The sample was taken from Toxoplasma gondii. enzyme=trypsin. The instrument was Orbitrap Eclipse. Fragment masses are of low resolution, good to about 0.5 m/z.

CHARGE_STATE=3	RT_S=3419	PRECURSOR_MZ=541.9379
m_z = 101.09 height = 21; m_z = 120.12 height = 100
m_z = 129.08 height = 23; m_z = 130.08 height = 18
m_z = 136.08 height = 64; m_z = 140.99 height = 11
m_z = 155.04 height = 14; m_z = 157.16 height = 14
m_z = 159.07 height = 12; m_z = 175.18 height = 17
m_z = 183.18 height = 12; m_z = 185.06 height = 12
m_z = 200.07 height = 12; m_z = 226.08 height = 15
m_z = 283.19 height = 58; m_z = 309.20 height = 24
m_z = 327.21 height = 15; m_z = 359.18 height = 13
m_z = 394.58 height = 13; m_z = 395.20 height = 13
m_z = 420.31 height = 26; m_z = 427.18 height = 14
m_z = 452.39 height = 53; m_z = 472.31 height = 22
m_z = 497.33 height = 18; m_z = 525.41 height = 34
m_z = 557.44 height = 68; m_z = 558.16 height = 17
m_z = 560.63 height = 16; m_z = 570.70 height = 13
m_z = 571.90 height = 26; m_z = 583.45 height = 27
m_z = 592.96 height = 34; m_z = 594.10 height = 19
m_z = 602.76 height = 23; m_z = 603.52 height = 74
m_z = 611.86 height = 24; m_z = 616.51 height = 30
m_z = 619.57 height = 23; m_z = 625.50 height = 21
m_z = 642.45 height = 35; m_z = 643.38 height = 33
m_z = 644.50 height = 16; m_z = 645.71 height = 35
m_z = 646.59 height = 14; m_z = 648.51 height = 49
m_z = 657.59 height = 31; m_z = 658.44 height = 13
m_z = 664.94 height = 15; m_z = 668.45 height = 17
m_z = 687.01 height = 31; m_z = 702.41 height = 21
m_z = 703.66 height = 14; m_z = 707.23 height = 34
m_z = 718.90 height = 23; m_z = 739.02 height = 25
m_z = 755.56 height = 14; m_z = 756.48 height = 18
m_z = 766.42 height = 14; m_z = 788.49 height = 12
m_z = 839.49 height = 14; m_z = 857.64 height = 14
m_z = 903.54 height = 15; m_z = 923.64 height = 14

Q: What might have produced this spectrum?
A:
#1 FYEAPIHM[Oxidation]FPVTR: almost certain

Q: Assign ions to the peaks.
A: 120.12 imm(F), 136.08 imm(Y), 157.16 y(1)-H2O, 175.18 y(1), 283.19 a(2), 452.39 y(7)^2+, 472.31 y(4), 557.44 y(9)^2+, 592.96 y(10)^2+, 616.51 b(10)-H2O^2+, 625.50 b(10)^2+, 657.59 y(11)^2+, 739.02 y(12)^2+, 766.42 y(6), 903.54 y(7)

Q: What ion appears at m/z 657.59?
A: The annotation at m/z 657.59 is y(11)^2+, which stands for the last 11 residues (EAPIHMFPVTR), charge 2+.